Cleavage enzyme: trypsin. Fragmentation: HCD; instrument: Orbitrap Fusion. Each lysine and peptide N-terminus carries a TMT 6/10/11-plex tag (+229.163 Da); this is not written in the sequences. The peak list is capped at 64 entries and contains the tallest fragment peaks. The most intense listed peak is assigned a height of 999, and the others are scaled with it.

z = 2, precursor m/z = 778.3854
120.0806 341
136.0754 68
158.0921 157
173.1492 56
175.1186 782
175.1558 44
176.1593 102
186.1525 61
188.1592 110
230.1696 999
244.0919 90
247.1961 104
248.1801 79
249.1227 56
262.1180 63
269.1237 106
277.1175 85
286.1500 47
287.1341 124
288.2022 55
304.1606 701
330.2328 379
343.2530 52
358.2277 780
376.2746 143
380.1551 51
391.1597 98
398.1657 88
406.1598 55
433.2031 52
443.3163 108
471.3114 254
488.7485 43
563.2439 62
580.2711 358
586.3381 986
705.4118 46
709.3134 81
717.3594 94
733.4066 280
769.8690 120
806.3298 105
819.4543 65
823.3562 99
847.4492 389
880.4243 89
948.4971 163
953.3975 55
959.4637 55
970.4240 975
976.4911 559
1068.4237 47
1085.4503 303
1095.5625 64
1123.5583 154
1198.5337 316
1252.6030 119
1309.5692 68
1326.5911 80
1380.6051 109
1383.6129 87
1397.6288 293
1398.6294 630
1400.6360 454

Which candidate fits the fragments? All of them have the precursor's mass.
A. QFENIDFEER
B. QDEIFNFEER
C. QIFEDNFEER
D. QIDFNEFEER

The answer is D.

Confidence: almost certain
Fragment ions: 120.0806 is F immonium | 158.0921 is y1-NH3 | 175.1186 is y1 | 230.1696 is tag ion | 244.0919 is int NE | 249.1227 is int EF-CO | 262.1180 is int FN | 277.1175 is int EF | 286.1500 is y2-H2O | 287.1341 is y2-NH3 | 304.1606 is y2 | 330.2328 is a1 | 358.2277 is b1 | 391.1597 is int FNE | 406.1598 is int EFE | 433.2031 is y3 | 443.3163 is a2 | 471.3114 is b2 | 563.2439 is y4-NH3 | 580.2711 is y4 | 586.3381 is b3 | 705.4118 is a4 | 709.3134 is y5 | 733.4066 is b4 | 769.8690 is precursor-NH3^2 | 806.3298 is y6-NH3 | 819.4543 is a5 | 823.3562 is y6 | 847.4492 is b5 | 948.4971 is a6 | 953.3975 is y7-NH3 | 959.4637 is b6-NH3 | 970.4240 is y7 | 976.4911 is b6 | 1068.4237 is y8-NH3 | 1085.4503 is y8 | 1095.5625 is a7 | 1123.5583 is b7 | 1198.5337 is y9 | 1252.6030 is b8